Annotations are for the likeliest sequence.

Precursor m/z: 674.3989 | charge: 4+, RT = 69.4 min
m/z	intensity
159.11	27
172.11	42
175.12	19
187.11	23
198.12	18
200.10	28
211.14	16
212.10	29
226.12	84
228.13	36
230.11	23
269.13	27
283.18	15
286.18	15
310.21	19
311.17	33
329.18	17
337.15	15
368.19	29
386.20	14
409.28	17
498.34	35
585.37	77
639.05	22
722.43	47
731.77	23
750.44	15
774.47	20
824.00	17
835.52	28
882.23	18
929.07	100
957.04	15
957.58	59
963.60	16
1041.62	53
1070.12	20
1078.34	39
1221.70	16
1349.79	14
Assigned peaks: 175.12 -> y1 +R | 498.34 -> y4 +PII | 585.37 -> y5 +S | 722.43 -> y6 +H | 835.52 -> y7 +I | 963.60 -> y8 +K | 1221.70 -> y10 +EE | 1349.79 -> y11 +K | 774.47 -> y13++ +VV | 824.00 -> y14++ +V | 929.07 -> y16++ +PL | 1041.62 -> y18++ +PQ | 200.10 -> b2 +[Carbamidomethyl]-AA | 386.20 -> b4 +SV | 269.13 -> b3-H2O | 368.19 -> b4-H2O | 172.11 -> a2 | 159.11 -> int SV-CO | 187.11 -> int SV | 198.12 -> int QP-CO | 211.14 -> int PL | 226.12 -> int QP | 228.13 -> int VQ | 286.18 -> int SVV | 310.21 -> int PLV | 409.28 -> int PLVV
Best hit: [Carbamidomethyl]-AASVVQPQPLVVVKEEKIHSPIIR
Est. probability: 45%

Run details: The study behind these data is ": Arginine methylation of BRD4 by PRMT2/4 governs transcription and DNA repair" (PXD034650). This one is from Homo sapiens. Recorded for this sample: strain: HEK293T; material: Myc-BRD4 immunoprecipitate gel band; genotype: overexpression of Myc-BRD4. The protease here was trypsin. How were the spectra acquired? On Orbitrap Fusion Lumos, using HCD.